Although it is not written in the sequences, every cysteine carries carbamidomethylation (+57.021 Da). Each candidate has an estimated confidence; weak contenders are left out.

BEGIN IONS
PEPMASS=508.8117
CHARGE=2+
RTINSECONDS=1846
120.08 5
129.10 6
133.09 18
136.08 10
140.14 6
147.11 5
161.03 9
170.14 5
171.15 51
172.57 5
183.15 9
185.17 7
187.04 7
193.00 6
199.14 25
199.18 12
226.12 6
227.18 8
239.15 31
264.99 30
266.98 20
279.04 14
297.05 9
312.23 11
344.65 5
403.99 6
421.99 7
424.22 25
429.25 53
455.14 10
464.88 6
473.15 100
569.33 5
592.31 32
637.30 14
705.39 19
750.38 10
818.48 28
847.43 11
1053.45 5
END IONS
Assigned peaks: 147.11 (y1), 429.25 (y4), 592.31 (y5), 705.39 (y6), 818.48 (y7), 199.14 (b2), 312.23 (b3), 129.10 (y1-H2O), 171.15 (a2), 136.08 (Y immonium)
Best hit: VVILYPQGK
Est. probability: 0.99
Mods: none | Formula: C49H81N11O12 | Calculated mass: 1015.6066 Da | Precursor mass error: +2.2 ppm | Intensity explained: 37% | Backbone bonds with an ion: 5 of 8 | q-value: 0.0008 | Precursor neutral mass: 1015.609 Da | Residues the ladder does not order: P6-G8

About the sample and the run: The proteins had been digested by trypsin. Which instrument and fragmentation? LTQ Orbitrap Elite and HCD.